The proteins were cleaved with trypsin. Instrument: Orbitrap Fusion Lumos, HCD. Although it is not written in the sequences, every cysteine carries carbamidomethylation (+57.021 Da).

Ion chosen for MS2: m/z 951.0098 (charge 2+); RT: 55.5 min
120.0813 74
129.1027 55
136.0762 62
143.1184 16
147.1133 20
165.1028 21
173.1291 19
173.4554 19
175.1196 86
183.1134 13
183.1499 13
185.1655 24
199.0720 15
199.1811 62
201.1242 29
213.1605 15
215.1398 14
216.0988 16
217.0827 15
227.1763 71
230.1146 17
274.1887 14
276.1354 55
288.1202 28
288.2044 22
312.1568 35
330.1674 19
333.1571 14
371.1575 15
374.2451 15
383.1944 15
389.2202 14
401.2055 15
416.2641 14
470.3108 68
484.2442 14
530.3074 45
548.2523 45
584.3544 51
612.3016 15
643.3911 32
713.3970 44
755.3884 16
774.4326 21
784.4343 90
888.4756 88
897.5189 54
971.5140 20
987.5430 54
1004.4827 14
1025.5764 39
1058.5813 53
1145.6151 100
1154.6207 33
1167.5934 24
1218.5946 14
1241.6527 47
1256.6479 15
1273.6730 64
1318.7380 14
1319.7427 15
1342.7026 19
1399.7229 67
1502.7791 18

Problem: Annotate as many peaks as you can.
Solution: {"immonium F": 120.0813, "y1": 175.1196, "a2": 199.1811, "b2": 227.1763, "y2": 274.1887, "int. FQG": 333.1571, "b3": 374.2451, "int. LFQ": 389.2202, "y4": 470.3108, "y5": 584.3544, "y6": 713.3970, "y14-H2O++": 755.3884, "y7": 784.4343, "y8": 897.5189, "y9": 1025.5764, "y10": 1154.6207, "y11": 1241.6527, "y12": 1342.7026, "y13": 1399.7229}

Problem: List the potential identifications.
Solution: ILFQGTSEQLAENPVVR [0.99]

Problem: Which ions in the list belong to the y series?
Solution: y1, y2, y4, y5, y6, y7, y8, y9, y10, y11, y12 and y13.

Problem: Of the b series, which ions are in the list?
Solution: b2 and b3.

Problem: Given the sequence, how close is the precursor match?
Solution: By calculation the m/z is 951.0100, which means an error of -0.2 ppm.